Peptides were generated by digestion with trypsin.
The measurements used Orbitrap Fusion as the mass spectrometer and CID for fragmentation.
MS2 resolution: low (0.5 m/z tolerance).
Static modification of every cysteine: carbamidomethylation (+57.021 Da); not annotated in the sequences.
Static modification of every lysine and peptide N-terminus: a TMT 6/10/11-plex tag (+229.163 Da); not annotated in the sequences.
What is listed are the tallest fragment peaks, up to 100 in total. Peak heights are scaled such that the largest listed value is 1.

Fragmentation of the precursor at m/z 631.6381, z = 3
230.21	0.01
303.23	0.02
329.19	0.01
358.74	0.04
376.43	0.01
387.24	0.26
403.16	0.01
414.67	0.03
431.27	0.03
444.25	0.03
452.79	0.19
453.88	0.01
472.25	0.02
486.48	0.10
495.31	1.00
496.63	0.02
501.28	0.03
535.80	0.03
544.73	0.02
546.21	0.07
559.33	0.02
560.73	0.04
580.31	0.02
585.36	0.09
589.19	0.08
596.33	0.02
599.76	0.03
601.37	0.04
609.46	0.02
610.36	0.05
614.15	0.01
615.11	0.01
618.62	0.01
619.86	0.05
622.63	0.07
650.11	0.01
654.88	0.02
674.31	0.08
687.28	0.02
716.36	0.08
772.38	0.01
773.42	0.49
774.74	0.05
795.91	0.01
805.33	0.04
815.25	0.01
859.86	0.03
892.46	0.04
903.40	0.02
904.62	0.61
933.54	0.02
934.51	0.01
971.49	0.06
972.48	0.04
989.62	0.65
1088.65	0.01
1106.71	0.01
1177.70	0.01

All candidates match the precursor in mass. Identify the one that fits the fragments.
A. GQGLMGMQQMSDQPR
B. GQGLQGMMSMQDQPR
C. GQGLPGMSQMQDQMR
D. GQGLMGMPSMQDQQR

D, which is GQGLMGMPSMQDQQR. Matching b and y ions: 12 for A, 7 for B, 3 for C and 19 for D.

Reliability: very strong
Ion assignments: [(495.31, "y_8(2+)"), (989.62, "y_8"), (904.62, "b_7"), (773.42, "b_6"), (387.24, "a_2"), (452.79, "b_7(2+)"), (486.48, "y_8-H2O(2+)"), (585.36, "b_4"), (674.31, "y_5"), (716.36, "b_5"), (589.19, "y_10(2+)"), (546.21, "y_4"), (971.49, "y_8-H2O"), (610.36, "b_10(2+)"), (601.37, "b_10-H2O(2+)"), (892.46, "y_7"), (805.33, "y_6"), (560.73, "y_9(2+)"), (972.48, "y_8-H2O M+1"), (859.86, "b_14(2+)"), (431.27, "y_3"), (501.28, "b_8(2+)"), (535.80, "b_9-H2O(2+)"), (654.88, "y_11(2+)"), (580.31, "y_10-H2O(2+)")]